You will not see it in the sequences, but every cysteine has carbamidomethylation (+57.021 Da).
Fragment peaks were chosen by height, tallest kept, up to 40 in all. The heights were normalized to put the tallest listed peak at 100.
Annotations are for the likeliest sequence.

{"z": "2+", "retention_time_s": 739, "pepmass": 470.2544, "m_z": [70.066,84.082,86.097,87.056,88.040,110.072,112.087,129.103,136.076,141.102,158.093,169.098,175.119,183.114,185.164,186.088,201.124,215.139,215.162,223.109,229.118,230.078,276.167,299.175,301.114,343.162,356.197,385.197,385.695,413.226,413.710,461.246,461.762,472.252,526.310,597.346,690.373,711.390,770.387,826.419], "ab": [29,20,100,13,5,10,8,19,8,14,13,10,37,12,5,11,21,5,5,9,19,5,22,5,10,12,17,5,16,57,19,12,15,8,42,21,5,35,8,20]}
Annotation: {"86.097": "imm L/I", "413.226": "y3", "526.310": "y4", "175.119": "y1", "711.390": "y6", "276.167": "y2", "201.124": "a2", "597.346": "y5", "826.419": "y7", "229.118": "b2", "413.710": "y7 2+", "356.197": "y6 2+", "87.056": "imm N", "158.093": "y1-NH3", "343.162": "b3", "461.246": "prec-H2O 2+", "186.088": "NA internal", "301.114": "DNA internal", "110.072": "imm H", "112.087": "imm R-NH3", "230.078": "DN internal", "88.040": "imm D", "299.175": "y5 2+"}
Sequence: LDNAIHTR
Certainty: 99%
Mass error: +0.9 ppm
Bond coverage: 7 of 7
From protein: histidine kinase (FRAAL0652, Q0RSX8)
Position in protein: 30-37
Observed mass: 938.494 Da

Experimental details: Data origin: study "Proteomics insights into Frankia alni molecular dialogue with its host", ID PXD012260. Material from Frankia alni ACN14a was analysed. Cleaved with trypsin. Which instrument? Q Exactive.